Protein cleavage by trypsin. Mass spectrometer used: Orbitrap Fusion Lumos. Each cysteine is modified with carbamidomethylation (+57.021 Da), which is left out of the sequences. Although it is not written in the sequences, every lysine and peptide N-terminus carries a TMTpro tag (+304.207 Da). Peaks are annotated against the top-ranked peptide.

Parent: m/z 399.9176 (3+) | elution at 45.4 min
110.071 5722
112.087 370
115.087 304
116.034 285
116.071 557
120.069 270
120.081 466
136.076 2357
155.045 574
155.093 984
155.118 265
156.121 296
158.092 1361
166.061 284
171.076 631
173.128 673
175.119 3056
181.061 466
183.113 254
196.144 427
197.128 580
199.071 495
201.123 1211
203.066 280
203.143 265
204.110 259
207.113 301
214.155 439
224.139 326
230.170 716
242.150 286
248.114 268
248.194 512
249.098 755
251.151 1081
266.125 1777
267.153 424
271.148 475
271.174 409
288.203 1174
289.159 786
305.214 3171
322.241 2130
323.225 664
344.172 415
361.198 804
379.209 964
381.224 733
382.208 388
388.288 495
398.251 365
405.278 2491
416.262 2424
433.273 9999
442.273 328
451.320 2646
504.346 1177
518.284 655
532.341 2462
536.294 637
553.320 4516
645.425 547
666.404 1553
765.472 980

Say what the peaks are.
175.119 [y1+ +R], 288.203 [y2+ +L], 416.262 [y3+ +Q], 553.320 [y4+ +H], 666.404 [y5+ +L], 765.472 [y6+ +V], 433.273 [b1+ +Q], 532.341 [b2+ +V], 645.425 [b3+ +L], 158.092 [y1-NH3+], 271.174 [y2-NH3+], 398.251 [y3-H2O+], 536.294 [y4-NH3+], 405.278 [a1+], 504.346 [a2+], 214.155 [internal QL-CO], 242.150 [internal QL], 251.151 [internal LH], 266.125 [internal HQ], 379.209 [internal LHQ], 110.071 [immonium H], 112.087 [immonium R-NH3], 305.214 [tag ion]

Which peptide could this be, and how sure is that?
QVLHQLR
Match probability: 0.95

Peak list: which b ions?
b1, b2 and b3.